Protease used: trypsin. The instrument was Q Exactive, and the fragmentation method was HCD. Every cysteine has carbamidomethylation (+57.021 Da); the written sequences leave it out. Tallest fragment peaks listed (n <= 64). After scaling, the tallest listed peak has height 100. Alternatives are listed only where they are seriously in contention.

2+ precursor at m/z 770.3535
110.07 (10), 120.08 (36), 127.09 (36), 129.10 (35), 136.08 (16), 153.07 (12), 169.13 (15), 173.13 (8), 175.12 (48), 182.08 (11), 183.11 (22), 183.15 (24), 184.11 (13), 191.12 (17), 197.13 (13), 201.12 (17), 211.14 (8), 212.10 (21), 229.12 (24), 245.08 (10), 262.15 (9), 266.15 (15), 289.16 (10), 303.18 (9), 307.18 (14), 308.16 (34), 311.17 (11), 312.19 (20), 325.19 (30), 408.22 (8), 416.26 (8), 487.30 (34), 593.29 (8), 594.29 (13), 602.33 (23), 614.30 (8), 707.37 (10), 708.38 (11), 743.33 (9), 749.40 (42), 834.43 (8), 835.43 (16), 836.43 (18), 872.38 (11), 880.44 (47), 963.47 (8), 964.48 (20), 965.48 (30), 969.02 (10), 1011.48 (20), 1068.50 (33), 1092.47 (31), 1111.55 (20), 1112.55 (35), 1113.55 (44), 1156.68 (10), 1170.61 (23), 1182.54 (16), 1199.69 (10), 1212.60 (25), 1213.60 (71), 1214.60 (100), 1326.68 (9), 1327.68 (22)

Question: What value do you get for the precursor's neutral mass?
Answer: 1538.692 Da, where the mass equals 2 times (m/z − 1.00728).

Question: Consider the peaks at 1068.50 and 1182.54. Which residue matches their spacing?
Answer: Gap 114.04: asparagine (N), residue mass 114.04.

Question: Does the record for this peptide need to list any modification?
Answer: No modification to report.

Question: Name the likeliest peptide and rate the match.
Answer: LDENGMMFDALQR (confidence 99%)

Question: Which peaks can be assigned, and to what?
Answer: 175.12 [y1]; 303.18 [y2]; 416.26 [y3]; 487.30 [y4]; 602.33 [y5]; 749.40 [y6]; 880.44 [y7]; 1011.48 [y8]; 1068.50 [y9]; 1182.54 [y10]; 229.12 [b2]; 201.12 [a2]; 120.08 [F immonium]

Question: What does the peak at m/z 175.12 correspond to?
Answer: The signal at m/z 175.12 is annotated y1: the last residue (R), charge 1+.

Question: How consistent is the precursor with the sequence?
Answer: Since the calculated m/z is 770.3502, the error works out to +4.3 ppm.

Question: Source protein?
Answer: Methyl-coenzyme M reductase subunit gamma (mcrG, A0A2L1CBG2), residues 166 to 178; it is shared, with other genes numbering 4.

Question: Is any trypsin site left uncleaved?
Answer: No site was missed.